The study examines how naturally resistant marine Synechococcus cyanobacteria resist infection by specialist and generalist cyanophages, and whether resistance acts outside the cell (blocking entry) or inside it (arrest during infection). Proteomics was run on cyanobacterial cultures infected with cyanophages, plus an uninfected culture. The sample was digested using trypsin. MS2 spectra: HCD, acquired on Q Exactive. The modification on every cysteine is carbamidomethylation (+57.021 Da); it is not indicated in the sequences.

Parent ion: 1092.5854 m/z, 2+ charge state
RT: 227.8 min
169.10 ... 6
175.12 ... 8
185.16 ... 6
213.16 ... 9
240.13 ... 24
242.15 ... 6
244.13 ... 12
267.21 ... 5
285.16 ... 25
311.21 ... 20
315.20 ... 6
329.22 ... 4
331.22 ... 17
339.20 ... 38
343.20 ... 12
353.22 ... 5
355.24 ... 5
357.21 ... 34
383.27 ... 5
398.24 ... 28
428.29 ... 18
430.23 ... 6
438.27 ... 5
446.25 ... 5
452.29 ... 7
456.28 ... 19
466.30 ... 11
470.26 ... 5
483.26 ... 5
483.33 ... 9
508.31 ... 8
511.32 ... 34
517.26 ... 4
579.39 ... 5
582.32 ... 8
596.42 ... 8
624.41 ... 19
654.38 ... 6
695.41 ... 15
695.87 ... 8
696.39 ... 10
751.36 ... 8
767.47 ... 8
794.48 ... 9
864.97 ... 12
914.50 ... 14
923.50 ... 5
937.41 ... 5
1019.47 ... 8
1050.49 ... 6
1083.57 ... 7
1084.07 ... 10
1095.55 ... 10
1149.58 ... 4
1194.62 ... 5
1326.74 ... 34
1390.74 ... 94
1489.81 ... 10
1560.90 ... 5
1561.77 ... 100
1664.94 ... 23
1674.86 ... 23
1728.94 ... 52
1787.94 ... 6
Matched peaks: 175.12 = y1 | 331.22 = y2 | 446.25 = y3 | 1019.47 = y8 | 914.50 = y16^2 | 242.15 = b2 | 470.26 = b4 | 654.38 = b6 | 767.47 = b7 | 1083.57 = parent-H2O^2 | 1084.07 = parent-NH3^2
Proposed peptide: LQDIIAILGLDELSEDDRR
Confidence: probable, 90%
Competing matches: none close
Modifications: none
Share of listed intensity explained: 10%
Bonds covered: 9 of 18
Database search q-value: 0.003
Precursor neutral mass: 2183.156 Da
Termini: one end was not made by the enzyme
Residues the ladder does not order: L1-Q2, I5-A6, L8-D11, E12-D16